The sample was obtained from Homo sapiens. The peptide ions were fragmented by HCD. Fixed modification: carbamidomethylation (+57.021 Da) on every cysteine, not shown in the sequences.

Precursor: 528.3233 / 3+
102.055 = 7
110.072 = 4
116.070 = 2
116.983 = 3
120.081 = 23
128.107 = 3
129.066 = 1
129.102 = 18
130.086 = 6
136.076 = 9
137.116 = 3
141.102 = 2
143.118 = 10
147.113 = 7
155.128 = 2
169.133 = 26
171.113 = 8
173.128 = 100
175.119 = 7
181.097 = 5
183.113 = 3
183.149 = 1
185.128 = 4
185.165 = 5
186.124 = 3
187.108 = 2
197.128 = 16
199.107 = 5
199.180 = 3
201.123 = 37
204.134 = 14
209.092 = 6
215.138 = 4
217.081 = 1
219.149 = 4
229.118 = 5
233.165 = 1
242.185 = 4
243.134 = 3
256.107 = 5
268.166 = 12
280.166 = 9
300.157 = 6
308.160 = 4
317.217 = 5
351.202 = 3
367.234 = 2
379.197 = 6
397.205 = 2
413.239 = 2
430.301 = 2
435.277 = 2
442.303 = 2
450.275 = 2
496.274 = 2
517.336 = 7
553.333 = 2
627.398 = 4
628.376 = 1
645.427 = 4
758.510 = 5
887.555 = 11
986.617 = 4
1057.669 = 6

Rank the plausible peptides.
SLEPVAVELKSLLGK
Posterior probability: 99%

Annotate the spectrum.
102.055 [imm E], 129.102 [y1-H2O], 130.086 [y1-NH3], 143.118 [int. VA-CO], 147.113 [y1], 169.133 [int. PV-CO], 171.113 [int. VA], 173.128 [a2], 183.113 [b2-H2O], 186.124 [y2-H2O], 187.108 [y2-NH3], 197.128 [int. PV], 201.123 [b2], 204.134 [y2], 215.138 [int. LE-CO], 229.118 [int. VE], 242.185 [int. LK], 243.134 [int. LE], 268.166 [int. PVA], 300.157 [int. AVE], 317.217 [y3], 367.234 [int. PVAV], 397.205 [int. EPVA], 413.239 [int. AVEL], 430.301 [y4], 435.277 [y8-H2O++], 442.303 [int. LKSL], 496.274 [int. PVAVE], 517.336 [y5], 627.398 [y12++], 645.427 [y6], 758.510 [y7], 887.555 [y8], 986.617 [y9], 1057.669 [y10]